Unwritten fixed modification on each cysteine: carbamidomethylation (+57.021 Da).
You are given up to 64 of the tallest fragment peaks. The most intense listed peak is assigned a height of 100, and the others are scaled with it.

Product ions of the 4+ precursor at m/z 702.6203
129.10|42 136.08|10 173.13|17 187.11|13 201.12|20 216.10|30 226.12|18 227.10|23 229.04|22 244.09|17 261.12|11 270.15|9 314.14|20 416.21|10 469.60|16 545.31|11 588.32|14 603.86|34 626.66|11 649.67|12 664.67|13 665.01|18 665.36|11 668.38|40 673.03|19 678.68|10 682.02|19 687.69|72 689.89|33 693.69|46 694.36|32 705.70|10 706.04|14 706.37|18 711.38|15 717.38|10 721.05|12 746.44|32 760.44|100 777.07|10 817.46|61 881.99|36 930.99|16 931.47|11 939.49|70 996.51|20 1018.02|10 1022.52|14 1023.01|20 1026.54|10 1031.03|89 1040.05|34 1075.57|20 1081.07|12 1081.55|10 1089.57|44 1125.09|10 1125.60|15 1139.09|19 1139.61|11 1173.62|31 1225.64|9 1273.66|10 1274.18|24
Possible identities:
- KNRPNRLIVDEAINEDNSVVSLSQP	90%
Molecular formula: C118H199N37O42; Calculated mass: 2806.4573 Da; Share of listed intensity explained: 62%; Cleavages seen: 11 of 24; Source protein: Transitional endoplasmic reticulum ATPase (VCP, P55072); Protein positions: 20-44; Precursor neutral mass: 2806.452 Da; Order not shown by the fragments: K1-D10, S21-P25
What each peak is: 760.44 is b13(2+), 1031.03 is b18-18(2+), 939.49 is b16(2+), 817.46 is b14(2+), 693.69 is b18(3+), 1089.57 is b19(2+), 668.38 is b11(2+), 881.99 is b15(2+), 603.86 is b10(2+), 1040.05 is b18(2+), 1173.62 is b21-18(2+), 216.10 is internal SQ, 1274.18 is b23-17(2+), 227.10 is y2-17, 314.14 is y3-17, 201.12 is internal SL, 996.51 is b17(2+), 1139.09 is b20(2+), 665.01 is b17(3+)+i, 226.12 is b2-17, 173.13 is internal SL-28, 244.09 is internal NE, 469.60 is b12(3+), 930.99 is b16-17(2+), 588.32 is b15(3+), 187.11 is internal SV, 664.67 is b17(3+), 1081.07 is b19-17(2+), 626.66 is b16(3+), 545.31 is b14(3+), 1273.66 is b23-18(2+), 416.21 is internal SLSQ

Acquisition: Organism(s): Homo sapiens. Sample details: material: frontal cortex; clinical group: Alzheimer's disease. Proteins were cut into peptides with Lys-N. Fragmentation by HCD; spectra measured on Orbitrap Eclipse.